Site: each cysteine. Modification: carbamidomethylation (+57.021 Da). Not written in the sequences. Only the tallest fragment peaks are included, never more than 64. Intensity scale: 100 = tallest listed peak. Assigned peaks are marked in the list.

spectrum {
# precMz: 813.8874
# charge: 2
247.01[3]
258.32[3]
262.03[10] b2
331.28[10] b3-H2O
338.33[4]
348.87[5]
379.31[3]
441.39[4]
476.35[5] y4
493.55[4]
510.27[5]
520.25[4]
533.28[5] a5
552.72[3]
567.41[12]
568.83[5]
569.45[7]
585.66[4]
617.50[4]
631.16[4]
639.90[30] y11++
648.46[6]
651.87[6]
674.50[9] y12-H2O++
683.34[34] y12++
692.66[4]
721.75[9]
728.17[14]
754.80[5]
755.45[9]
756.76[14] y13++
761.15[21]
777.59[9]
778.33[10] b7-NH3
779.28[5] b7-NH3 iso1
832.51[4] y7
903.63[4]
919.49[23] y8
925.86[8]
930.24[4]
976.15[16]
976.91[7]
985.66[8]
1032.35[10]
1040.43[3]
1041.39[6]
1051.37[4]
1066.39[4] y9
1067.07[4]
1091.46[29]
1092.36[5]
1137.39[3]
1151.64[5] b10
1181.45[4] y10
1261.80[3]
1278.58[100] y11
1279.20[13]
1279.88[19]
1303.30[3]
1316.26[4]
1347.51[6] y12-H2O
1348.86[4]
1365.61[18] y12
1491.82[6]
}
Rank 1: NFSPDFSLNESIEK (prob. 99%)
Modified residues: none | Molecular formula: C72H107N17O26 | Bonds covered: 8 of 13 | Protein match: Type II methyltransferase M1.BsuMI (ydiO, O34939) | Position in protein: 130-143 | Organism: Bacillus subtilis | Residues whose order the peaks leave open: L8-E10, S11-K14

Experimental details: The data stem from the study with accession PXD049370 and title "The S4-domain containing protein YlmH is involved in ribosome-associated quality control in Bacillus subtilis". The biological source of the sample is Bacillus subtilis subsp. subtilis str. 168. Conditions of this sample: strain: 168; material: cells; medium: LB; extract: anti-FLAG affinity pull-down, in-gel tryptic digest. Protease: trypsin. The instrument was Q Exactive Plus. The fragment scans are low resolution (about ±0.5 m/z).